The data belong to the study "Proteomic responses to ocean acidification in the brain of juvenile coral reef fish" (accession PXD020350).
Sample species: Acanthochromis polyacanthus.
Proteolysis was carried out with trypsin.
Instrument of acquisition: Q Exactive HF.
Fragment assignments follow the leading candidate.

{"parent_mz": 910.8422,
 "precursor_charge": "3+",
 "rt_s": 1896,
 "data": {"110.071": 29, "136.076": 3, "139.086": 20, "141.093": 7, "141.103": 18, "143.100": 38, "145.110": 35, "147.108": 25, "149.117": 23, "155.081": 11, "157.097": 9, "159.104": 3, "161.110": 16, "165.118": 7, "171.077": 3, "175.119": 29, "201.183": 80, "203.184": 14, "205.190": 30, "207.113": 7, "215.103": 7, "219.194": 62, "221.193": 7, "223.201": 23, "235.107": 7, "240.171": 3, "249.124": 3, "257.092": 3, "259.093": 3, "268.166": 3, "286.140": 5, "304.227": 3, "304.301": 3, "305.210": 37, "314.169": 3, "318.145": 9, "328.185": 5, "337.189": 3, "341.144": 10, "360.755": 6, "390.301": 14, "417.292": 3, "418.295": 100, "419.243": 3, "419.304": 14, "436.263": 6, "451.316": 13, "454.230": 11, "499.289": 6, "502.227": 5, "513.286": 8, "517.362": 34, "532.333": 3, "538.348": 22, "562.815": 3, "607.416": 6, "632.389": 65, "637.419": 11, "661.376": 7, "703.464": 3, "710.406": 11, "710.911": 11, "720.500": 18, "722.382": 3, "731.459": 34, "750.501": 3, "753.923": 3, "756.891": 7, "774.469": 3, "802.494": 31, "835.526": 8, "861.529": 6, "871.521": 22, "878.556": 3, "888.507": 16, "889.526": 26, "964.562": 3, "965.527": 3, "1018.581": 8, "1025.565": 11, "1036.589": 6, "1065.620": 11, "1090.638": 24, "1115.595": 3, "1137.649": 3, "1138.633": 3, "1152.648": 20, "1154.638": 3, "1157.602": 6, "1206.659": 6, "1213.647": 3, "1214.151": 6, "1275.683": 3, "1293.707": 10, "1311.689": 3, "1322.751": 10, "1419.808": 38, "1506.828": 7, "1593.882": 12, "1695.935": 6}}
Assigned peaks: 175.119 y1 +R | 607.416 y2 +K(itraq8) | 720.500 y3 +L | 360.755 y3++ | 835.526 y4 +D | 964.562 y5 +E | 1065.620 y6 +T | 1152.648 y7 +S | 1322.751 y9 +GL | 1419.808 y10 +P | 710.406 y10++ | 1506.828 y11 +S | 753.923 y11++ | 1593.882 y12 +S | 418.295 b1 +(itraq8)-I | 517.362 b2 +V | 632.389 b3 +D | 731.459 b4 +V | 802.494 b5 +A | 889.526 b6 +S | 1036.589 b7 +F | 1137.649 b8 +T | 1311.689 b10 +SS | 871.521 b6-H2O | 1018.581 b7-H2O | 1206.659 b9-H2O | 1293.707 b10-H2O | 390.301 a1 | 703.464 a4 | 861.529 a6 | 155.081 int. PG | 207.113 int. SF-CO | 215.103 int. VD | 235.107 int. SF | 249.124 int. FT | 268.166 int. PGL | 286.140 int. DVA | 314.169 int. VDV | 305.210 tag ion | 710.911 y10++ isotope
Possible peptides:
#1 (itraq8)-IVDVASFTSSPGLSTEDLK(itraq8)R 0.99
Molecular formula: C106[13C]14H200N30[15N]2O39 | Explained intensity: 48% | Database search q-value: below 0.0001 | Measured neutral mass: 2729.505 Da